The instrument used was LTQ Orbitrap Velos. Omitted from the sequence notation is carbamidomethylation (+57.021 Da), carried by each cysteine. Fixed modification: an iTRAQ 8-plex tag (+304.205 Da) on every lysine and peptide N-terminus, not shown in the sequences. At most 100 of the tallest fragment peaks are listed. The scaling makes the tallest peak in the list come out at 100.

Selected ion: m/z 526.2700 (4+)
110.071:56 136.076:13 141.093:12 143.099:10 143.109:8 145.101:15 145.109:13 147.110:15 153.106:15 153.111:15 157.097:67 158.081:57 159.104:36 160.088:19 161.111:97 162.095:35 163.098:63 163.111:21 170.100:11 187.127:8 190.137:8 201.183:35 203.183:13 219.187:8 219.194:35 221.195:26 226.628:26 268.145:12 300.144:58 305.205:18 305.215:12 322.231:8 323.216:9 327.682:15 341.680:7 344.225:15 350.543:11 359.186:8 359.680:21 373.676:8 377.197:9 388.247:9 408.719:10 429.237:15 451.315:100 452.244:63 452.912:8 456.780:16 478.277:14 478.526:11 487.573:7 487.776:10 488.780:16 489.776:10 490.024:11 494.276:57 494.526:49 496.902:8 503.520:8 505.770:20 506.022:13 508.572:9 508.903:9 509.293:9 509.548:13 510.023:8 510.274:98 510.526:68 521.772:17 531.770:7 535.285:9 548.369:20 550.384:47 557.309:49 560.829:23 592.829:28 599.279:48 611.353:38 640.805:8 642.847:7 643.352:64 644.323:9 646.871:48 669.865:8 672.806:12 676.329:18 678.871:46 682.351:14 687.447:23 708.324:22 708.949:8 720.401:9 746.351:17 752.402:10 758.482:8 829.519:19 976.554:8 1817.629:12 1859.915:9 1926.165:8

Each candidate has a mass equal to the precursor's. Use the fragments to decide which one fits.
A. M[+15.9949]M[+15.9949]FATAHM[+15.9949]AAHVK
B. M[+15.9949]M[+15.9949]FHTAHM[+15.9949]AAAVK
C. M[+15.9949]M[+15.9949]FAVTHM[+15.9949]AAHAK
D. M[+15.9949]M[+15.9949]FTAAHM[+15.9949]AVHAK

Answer: A

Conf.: 0.99
Fragment matches: 110.071 [Imm-H]; 305.215 [cleaved tag]; 344.225 [y3++]; 429.237 [y9+++]; 451.315 [y1+]; 452.244 [b1+]; 452.912 [y10+++]; 456.780 [y6-CH4SO++]; 488.780 [y6++]; 510.274 [p-CH4SO++++]; 510.526 [p-CH4SO++++ isotope]; 521.772 [p-H2O++++]; 535.285 [b2-CH4SO+]; 550.384 [y2+]; 557.309 [y7++]; 560.829 [y8-CH4SO++]; 592.829 [y8++]; 599.279 [b2+]; 611.353 [y9-CH4SO++]; 643.352 [y9++]; 646.871 [y10-CH4SO++]; 669.865 [y10-H2O++]; 672.806 [b9++]; 678.871 [y10++]; 682.351 [b3-CH4SO+]; 687.447 [y3+]; 708.324 [b10++]; 720.401 [y11-CH4SO++]; 746.351 [b3+]; 752.402 [y11++]; 758.482 [y4+]; 829.519 [y5+]; 976.554 [y6+]